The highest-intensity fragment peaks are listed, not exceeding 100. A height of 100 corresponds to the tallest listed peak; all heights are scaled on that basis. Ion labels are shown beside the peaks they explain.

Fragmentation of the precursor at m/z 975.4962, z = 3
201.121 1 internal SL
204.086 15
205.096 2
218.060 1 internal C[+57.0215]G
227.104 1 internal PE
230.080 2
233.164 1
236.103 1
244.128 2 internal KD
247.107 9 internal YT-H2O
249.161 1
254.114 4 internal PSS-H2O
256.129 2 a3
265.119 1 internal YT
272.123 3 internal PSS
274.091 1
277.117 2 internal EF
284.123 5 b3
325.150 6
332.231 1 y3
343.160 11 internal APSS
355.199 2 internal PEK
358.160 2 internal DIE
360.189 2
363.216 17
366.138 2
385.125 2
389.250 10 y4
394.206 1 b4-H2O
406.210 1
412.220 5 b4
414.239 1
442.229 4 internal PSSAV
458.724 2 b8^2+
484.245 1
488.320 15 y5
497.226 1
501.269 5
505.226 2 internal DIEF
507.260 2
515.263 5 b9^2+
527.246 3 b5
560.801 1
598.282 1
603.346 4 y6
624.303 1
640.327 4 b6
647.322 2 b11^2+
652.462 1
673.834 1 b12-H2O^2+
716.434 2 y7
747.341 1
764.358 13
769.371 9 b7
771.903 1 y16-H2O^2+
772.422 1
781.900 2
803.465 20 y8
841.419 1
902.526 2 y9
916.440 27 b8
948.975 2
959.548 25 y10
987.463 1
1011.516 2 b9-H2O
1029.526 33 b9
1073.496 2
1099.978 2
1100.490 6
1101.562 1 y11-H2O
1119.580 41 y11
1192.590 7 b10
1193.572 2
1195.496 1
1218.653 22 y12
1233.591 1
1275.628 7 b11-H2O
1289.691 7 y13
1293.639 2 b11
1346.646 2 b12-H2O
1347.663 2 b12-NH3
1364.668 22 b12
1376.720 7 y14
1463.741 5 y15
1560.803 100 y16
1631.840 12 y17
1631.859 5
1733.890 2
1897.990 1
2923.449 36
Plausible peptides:
1. GPEKDIEFIYTAPSSAVC[+57.0215]GVSLDVGGKK [99%]
Modifications: carbamidomethylation on C18; Formula: C129H206N32O43S; Mass error: +1.0 ppm; Cleavages seen: 23 of 27; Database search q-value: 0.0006; Source protein: Metalloproteinase inhibitor 2 (TIMP2, P16035); Position in protein: 81-108; Neutral mass: 2923.467 Da; Order not shown by the fragments: G1-E3, G26-K28

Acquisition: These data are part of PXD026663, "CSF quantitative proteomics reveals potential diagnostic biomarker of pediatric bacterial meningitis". The analysed material came from Homo sapiens. The sample: material: cerebrospinal fluid. Digestion protease: trypsin. Acquired on Q Exactive. Fragment peaks have been charge-reduced to 1+ wherever their charge could be determined.